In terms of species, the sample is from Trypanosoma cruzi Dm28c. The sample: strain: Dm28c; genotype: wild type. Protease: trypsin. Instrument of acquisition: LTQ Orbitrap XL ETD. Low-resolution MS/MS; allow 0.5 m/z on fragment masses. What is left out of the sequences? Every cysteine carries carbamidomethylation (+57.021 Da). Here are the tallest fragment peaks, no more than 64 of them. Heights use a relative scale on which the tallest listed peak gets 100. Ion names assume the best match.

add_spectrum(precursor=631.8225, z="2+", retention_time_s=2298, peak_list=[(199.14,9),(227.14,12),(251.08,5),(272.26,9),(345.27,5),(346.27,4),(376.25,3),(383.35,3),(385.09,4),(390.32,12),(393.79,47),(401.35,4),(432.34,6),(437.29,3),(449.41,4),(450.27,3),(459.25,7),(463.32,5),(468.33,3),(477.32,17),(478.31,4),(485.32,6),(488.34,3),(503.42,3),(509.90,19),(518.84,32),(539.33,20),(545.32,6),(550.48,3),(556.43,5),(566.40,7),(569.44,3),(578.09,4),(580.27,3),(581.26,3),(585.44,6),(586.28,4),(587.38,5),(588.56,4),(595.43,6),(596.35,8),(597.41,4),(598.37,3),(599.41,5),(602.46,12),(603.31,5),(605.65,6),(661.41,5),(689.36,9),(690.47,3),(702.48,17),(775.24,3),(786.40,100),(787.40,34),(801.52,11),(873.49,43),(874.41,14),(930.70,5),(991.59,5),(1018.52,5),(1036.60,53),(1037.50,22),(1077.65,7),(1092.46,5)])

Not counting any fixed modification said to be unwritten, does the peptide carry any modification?
None to report.

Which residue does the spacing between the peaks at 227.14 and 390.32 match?
The difference is 163.18, which corresponds to tyrosine (Y), residue mass 163.06.

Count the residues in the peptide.
Residue count: 12.

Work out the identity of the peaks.
ion	m/z
y2	272.26
y3	401.35
y4	488.34
y5	545.32
y6	602.46
y7	689.36
y7(2+)	345.27
y8	786.40
y8(2+)	393.79
y9	873.49
y9(2+)	437.29
y10	1036.60
y10(2+)	518.84
b2	227.14
b3	390.32
b4	477.32
b6	661.41
b10	991.59
y3-18	383.35
y10-18	1018.52
y10-18(2+)	509.90
b4-18	459.25
b5-18	556.43
a2	199.14
a4	449.41
b4 iso1	478.31
y6 iso1	603.31
y8 iso1	787.40
y9 iso1	874.41
y10 iso1	1037.50

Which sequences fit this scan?
LLYSPSGGSEPR
Reliability: 99%

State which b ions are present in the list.
b2, b3, b4, b6 and b10.

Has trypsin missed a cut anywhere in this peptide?
Zero.

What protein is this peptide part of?
Mitochondrial RNA binding complex 1 subunit (TCDM_03925, V5BHU4), residues 587 to 598.

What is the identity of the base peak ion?
What appears at m/z 786.40 is y8, namely the last 8 residues (PSGGSEPR), charge 1+.